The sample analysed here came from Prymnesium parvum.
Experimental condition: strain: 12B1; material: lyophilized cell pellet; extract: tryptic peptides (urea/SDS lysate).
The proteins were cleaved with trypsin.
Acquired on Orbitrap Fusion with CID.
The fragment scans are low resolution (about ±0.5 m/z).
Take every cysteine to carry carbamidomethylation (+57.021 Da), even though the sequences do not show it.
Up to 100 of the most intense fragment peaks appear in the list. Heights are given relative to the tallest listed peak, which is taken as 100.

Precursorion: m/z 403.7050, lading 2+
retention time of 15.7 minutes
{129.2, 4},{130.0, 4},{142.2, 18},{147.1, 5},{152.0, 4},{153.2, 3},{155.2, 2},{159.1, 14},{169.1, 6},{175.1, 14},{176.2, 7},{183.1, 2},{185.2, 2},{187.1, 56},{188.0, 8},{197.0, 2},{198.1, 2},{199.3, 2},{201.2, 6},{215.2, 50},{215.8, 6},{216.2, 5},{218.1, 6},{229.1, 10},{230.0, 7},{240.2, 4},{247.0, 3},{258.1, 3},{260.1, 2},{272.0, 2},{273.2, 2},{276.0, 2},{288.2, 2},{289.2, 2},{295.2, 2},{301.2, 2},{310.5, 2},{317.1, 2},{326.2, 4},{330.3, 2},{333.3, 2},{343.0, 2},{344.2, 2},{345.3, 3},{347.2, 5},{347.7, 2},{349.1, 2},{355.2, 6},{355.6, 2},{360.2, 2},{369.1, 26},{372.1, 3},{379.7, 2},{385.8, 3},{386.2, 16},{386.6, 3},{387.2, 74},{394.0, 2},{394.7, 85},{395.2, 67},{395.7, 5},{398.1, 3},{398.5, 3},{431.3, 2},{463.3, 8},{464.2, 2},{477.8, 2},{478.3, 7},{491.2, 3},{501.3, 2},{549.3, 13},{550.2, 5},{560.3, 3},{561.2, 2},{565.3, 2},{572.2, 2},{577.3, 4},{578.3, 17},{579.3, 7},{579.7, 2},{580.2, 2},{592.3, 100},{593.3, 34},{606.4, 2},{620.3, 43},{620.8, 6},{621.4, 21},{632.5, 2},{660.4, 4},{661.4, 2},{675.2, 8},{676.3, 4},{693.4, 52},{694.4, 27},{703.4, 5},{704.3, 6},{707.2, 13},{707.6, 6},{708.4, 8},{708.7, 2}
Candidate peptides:
  VSAAMAEK	highly likely, 95%
Modifications: none
Chemical formula: C33H59N9O12S
Monoisotopic mass: 805.4004 Da
Precursor error: -6.1 ppm
Backbone bonds with an ion: 7 of 7
Protein match: UMP-CMP kinase (AB1Y20_013630, A0AB34IH69)
Organism: Prymnesium parvum
Neutral mass: 805.395 Da
Residues the ladder does not order: none
Annotation: 394.7: parent-H2O++, 187.1: b2, 620.3: y6, 159.1: a2, 707.2: y7, 549.3: y5, 478.3: y4, 169.1: b2-H2O, 347.2: y3, 550.2: y5 isotope, 147.1: y1, 660.4: b7, 276.0: y2, 661.4: b7 isotope